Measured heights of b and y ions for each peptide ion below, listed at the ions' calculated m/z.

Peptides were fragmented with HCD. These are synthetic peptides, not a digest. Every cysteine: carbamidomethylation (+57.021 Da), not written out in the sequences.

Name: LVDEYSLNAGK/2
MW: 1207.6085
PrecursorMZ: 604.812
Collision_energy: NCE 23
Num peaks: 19
147.113 2 y(1)
204.134 2 y(2)
213.160 41 b(2)
275.171 3 y(3)
328.187 11 b(3)
389.214 4 y(4)
457.229 6 b(4)
498.735 2 y(9)²⁺
502.298 4 y(5)
548.269 4 y(10)²⁺
589.330 16 y(6)
620.293 2 b(5)
707.325 1 b(6)
752.394 21 y(7)
820.409 1 b(7)
881.436 9 y(8)
996.463 100 y(9)
1005.489 2 b(9)
1095.532 8 y(10)

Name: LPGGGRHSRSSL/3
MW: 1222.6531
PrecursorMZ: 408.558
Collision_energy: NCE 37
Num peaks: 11
110.071 1 imm. H
132.102 1 y(1)
219.134 2 y(2)
343.683 2 y(6)²⁺
462.267 1 y(4)
478.755 9 y(9)²⁺
507.265 100 y(10)²⁺
546.786 4 b(11)²⁺
549.299 5 y(5)
555.792 42 y(11)²⁺
686.358 9 y(6)

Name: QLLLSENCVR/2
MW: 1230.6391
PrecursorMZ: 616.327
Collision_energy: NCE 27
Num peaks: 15
175.119 7 y(1)
242.150 28 b(2)
274.187 2 y(2)
355.234 27 b(3)
382.671 1 y(6)²⁺
434.218 3 y(3)
439.213 7 y(7)²⁺
468.318 3 b(4)
495.755 3 y(8)²⁺
548.261 14 y(4)
677.304 21 y(5)
764.336 100 y(6)
877.420 58 y(7)
990.504 60 y(8)
1103.588 4 y(9)

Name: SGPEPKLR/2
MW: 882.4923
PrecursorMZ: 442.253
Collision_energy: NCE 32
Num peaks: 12
145.061 6 b(2)
175.119 10 y(1)
242.114 8 b(3)
257.179 6 y(4)²⁺
288.203 3 y(2)
370.227 28 y(6)²⁺
371.156 3 b(4)
398.737 29 y(7)²⁺
513.351 100 y(4)
642.393 14 y(5)
739.446 11 y(6)
796.468 2 y(7)

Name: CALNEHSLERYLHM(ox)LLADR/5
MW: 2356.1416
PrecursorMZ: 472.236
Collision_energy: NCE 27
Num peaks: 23
175.119 29 y(1)
232.075 21 b(2)
237.637 4 y(4)²⁺
290.146 11 y(2)
345.159 4 b(3)
361.183 100 y(3)
363.155 4 b(6)²⁺
367.697 20 y(6)²⁺
436.226 4 y(7)²⁺
474.267 90 y(4)
541.928 52 b(13)³⁺
544.956 30 y(13)³⁺
587.351 33 y(5)
590.642 16 y(14)³⁺
590.940 34 b(14)³⁺
628.635 12 b(15)³⁺
633.656 16 y(15)³⁺
671.671 51 y(16)³⁺
687.317 6 b(11)²⁺
709.365 5 y(17)³⁺
743.859 27 b(12)²⁺
812.388 12 b(13)²⁺
816.930 5 y(13)²⁺

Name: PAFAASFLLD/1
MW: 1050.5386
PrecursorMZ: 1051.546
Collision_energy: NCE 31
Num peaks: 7
169.097 48 b(2)
316.166 88 b(3)
387.203 100 b(4)
458.240 71 b(5)
545.272 58 b(6)
692.340 53 b(7)
805.424 34 b(8)

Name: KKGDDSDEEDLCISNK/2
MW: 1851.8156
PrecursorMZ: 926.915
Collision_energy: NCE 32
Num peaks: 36
147.113 18 y(1)
257.197 32 b(2)
261.156 50 y(2)
314.219 4 b(3)
348.188 100 y(3)
429.246 20 b(4)
461.272 24 y(4)
544.273 33 b(5)
560.225 10 b(10)²⁺
616.768 11 b(11)²⁺
621.302 38 y(5)
631.305 4 b(6)
696.783 22 b(12)²⁺
734.387 32 y(6)
746.332 23 b(7)
753.325 4 b(13)²⁺
796.841 14 b(14)²⁺
849.413 14 y(7)
853.862 12 b(15)²⁺
862.868 50 y(15)²⁺
875.374 11 b(8)
978.456 11 y(8)
1004.417 10 b(9)
1107.499 16 y(9)
1119.444 36 b(10)
1222.526 7 y(10)
1232.528 27 b(11)
1309.558 20 y(11)
1392.558 25 b(12)
1424.585 14 y(12)
1505.642 27 b(13)
1539.612 5 y(13)
1592.674 9 b(14)
1596.633 36 y(14)
1706.717 4 b(15)
1724.728 6 y(15)

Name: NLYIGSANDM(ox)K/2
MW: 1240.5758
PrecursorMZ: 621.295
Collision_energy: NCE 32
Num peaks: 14
147.113 20 y(1)
228.134 80 b(2)
294.148 27 y(2)
391.198 99 b(3)
409.175 8 y(3)
426.200 6 y(8)²⁺
504.282 3 b(4)
507.732 3 y(9)²⁺
523.218 15 y(4)
594.255 14 y(5)
681.287 17 y(6)
738.309 100 y(7)
851.393 64 y(8)
1014.456 61 y(9)

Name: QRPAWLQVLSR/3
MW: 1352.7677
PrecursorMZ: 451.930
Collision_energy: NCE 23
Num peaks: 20
175.119 4 y(1)
237.655 7 y(4)²⁺
262.151 19 y(2)
285.167 7 b(2)
301.685 11 y(5)²⁺
320.172 27 b(5)²⁺
358.227 11 y(6)²⁺
375.235 67 y(3)
376.714 44 b(6)²⁺
440.743 49 b(7)²⁺
451.266 9 y(7)²⁺
453.257 14 b(4)
474.303 99 y(4)
490.277 19 b(8)²⁺
535.311 5 y(9)²⁺
546.819 2 b(9)²⁺
602.362 100 y(5)
639.336 86 b(5)
752.420 33 b(6)
880.479 16 b(7)

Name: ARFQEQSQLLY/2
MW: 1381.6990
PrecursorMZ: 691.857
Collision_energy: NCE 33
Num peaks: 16
182.081 20 y(1)
228.146 6 b(2)
295.165 25 y(2)
316.661 6 b(5)²⁺
375.214 2 b(3)
380.690 17 b(6)²⁺
424.206 19 b(7)²⁺
488.236 9 b(8)²⁺
503.272 16 b(4)
544.778 20 b(9)²⁺
632.315 25 b(5)
760.374 31 b(6)
847.406 16 b(7)
975.464 100 b(8)
1088.548 73 b(9)
1201.632 8 b(10)

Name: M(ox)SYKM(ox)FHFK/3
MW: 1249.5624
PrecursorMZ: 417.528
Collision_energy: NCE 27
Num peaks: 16
147.113 47 y(1)
216.124 12 y(3)²⁺
235.075 17 b(2)
289.658 11 y(4)²⁺
294.181 75 y(2)
363.176 57 y(5)²⁺
398.138 8 b(3)
410.672 9 b(6)²⁺
427.223 48 y(6)²⁺
431.240 41 y(3)
508.755 69 y(7)²⁺
552.271 100 y(8)²⁺
578.309 39 y(4)
725.344 41 y(5)
820.337 12 b(6)
853.439 13 y(6)